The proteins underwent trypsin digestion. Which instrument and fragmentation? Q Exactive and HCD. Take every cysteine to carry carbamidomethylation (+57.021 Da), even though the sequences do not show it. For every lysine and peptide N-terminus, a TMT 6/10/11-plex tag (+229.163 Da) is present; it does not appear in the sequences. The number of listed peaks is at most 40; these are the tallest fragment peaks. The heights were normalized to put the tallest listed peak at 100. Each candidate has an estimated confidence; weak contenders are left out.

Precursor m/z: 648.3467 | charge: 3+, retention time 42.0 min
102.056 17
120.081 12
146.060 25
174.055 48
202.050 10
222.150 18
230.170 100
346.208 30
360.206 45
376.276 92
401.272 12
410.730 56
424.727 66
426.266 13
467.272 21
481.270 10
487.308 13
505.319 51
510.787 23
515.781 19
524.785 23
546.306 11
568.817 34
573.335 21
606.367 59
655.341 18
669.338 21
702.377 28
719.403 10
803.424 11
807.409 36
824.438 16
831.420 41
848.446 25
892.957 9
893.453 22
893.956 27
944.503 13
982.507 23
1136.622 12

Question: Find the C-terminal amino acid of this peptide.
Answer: Lysine, i.e. K.

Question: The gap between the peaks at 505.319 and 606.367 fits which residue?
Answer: Between the peaks lies a gap of 101.048, matching threonine (T), for which the residue mass is 101.048.

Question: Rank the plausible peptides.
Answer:
1) GRFEELSAW[Dioxidation]TEK, 90%

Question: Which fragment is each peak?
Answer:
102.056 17 imm(E)
120.081 12 imm(F)
146.060 25 none
174.055 48 none
202.050 10 none
222.150 18 b2++
230.170 100 cleaved tag
346.208 30 none
360.206 45 b4++
376.276 92 y1
401.272 12 none
410.730 56 none
424.727 66 b5++
426.266 13 b2-NH3
467.272 21 none
481.270 10 b6++
487.308 13 y2-H2O
505.319 51 y2
510.787 23 none
515.781 19 b7-H2O++
524.785 23 b7++
546.306 11 none
568.817 34 none
573.335 21 b3-NH3
606.367 59 y3
655.341 18 none
669.338 21 b9++
702.377 28 b4-NH3
719.403 10 b4
803.424 11 none
807.409 36 y4-NH3
824.438 16 y4
831.420 41 b5-NH3
848.446 25 b5
892.957 9 none
893.453 22 none
893.956 27 none
944.503 13 b6-NH3
982.507 23 y6
1136.622 12 none

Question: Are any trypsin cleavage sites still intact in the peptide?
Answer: Cleavage did not occur after R2; the total is 1.

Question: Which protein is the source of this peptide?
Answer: Optineurin (Optn, Q8K3K8), residues 67 to 78.

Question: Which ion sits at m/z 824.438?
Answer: m/z 824.438: y4, the last 4 residues (WTEK), charge 1+.